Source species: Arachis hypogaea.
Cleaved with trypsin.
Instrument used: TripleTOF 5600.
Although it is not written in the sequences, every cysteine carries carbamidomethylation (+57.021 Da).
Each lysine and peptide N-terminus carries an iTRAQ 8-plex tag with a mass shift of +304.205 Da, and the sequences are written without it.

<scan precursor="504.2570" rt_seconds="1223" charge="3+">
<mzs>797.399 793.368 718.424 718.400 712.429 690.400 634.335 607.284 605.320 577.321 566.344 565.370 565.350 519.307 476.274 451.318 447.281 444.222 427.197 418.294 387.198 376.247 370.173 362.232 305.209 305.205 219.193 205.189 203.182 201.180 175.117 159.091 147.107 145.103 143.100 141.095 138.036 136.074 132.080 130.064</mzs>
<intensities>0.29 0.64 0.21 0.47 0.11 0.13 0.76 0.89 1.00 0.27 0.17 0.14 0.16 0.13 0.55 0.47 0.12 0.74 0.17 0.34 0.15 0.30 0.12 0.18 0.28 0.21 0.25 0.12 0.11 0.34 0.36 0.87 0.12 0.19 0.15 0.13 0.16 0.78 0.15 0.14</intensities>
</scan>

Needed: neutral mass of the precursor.
Evaluating 3 × (m/z − 1.00728) gives 1509.749 Da.

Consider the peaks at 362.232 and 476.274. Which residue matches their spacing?
Gap of 114.042 observed, consistent with residue mass 114.043 for asparagine (N).

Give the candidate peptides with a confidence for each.
GNELWYGPDR
ID confidence: high, 99%

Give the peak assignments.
{"b3": 605.32, "y5": 607.28, "imm. W": 159.09, "imm. Y": 136.07, "y4": 444.22, "y6": 793.37, "b2": 476.27, "b4": 718.40, "y1": 175.12, "a3": 577.32, "b1": 362.23, "y4-NH3": 427.20, "y3": 387.20, "y3-NH3": 370.17}

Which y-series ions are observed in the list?
y1, y3, y4, y5 and y6.

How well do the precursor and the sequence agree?
The error is -1.8 ppm, given a calculated m/z of 504.2579.

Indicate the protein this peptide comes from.
Chlorophyll a-b binding protein, chloroplastic (Ahy_A03g014844, A0A445DZ22), residues 47 to 56 (other genes whose proteins hold it: 2).